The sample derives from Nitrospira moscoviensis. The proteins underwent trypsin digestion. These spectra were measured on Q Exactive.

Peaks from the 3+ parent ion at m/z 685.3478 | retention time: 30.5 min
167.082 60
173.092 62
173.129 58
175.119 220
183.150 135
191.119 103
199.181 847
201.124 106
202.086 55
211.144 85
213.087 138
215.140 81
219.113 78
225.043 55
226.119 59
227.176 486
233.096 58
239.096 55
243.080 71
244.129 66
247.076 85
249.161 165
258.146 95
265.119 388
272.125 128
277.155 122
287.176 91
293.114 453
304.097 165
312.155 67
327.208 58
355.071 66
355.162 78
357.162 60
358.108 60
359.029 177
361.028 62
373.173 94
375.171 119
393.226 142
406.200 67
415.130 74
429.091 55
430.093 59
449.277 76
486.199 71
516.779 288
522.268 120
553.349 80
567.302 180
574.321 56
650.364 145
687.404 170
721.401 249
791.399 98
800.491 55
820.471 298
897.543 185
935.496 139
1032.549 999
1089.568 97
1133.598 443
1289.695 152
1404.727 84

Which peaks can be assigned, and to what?
mz,ion
175.119,y1
393.226,y3
522.268,y4
650.364,y5
721.401,y6
820.471,y7
935.496,y8
1032.549,y9
516.779,y9 2+
1133.598,y10
567.302,y10 2+
1289.695,y12
1404.727,y13
227.176,b2
199.181,a2
173.129,int(VT-CO)
191.119,int(AF-CO)
201.124,int(VT)
213.087,int(PD)
219.113,int(AF)
247.076,int(MD)
249.161,int(LY-CO)
258.146,int(KE)
265.119,int(YE-CO)
272.125,int(DGV)
277.155,int(LY)
293.114,int(YE)
304.097,int(MDG)
312.155,int(PDV)
373.173,int(DGVT)
406.200,int(LYE)

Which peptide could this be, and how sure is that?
{"ILYEMDGVTPDVAKEAFR": "99%"}

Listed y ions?
y1, y3, y4, y5, y6, y7, y8, y9, y10, y12 and y13.

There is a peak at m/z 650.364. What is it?
At m/z 650.364: y5, corresponding to the last 5 residues (KEAFR), charge 1+.